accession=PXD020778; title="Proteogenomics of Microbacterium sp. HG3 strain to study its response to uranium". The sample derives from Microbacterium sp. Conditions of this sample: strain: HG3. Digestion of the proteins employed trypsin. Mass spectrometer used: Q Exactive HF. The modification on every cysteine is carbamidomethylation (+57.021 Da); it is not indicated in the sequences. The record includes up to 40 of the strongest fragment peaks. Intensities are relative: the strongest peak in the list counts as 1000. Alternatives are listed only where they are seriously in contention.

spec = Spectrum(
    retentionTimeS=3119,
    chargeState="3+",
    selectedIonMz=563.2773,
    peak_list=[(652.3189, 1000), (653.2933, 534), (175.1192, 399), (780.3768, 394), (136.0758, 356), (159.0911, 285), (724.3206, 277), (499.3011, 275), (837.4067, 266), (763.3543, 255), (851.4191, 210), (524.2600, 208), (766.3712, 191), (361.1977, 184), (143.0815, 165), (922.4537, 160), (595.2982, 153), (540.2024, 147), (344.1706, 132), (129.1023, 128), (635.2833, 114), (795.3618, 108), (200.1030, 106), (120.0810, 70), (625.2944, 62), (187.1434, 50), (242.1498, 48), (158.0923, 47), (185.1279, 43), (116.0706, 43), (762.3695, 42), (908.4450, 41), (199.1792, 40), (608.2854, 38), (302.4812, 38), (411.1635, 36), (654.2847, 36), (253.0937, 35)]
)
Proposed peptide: GTHDELIAAQGAYWR
Est. probability: 99%
PTMs: none; Explained intensity: 82%; Backbone bonds with an ion: 11 of 14; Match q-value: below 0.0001; Precursor neutral mass: 1686.810 Da; Order taken from the database: G1-D4
Marked peaks: 136.0758 immonium Y | 143.0815 AA internal | 158.0923 y1-NH3 | 159.0911 immonium W | 175.1192 y1 | 185.1279 IA internal | 200.1030 AQ internal | 253.0937 HD internal | 344.1706 y2-NH3 | 361.1977 y2 | 411.1635 b4 | 524.2600 y3 | 540.2024 b5 | 595.2982 y4 | 625.2944 a6 | 635.2833 b6-H2O | 652.3189 y5 | 653.2933 b6 | 763.3543 y6-NH3 | 766.3712 b7 | 780.3768 y6 | 837.4067 b8 | 851.4191 y7 | 908.4450 b9 | 922.4537 y8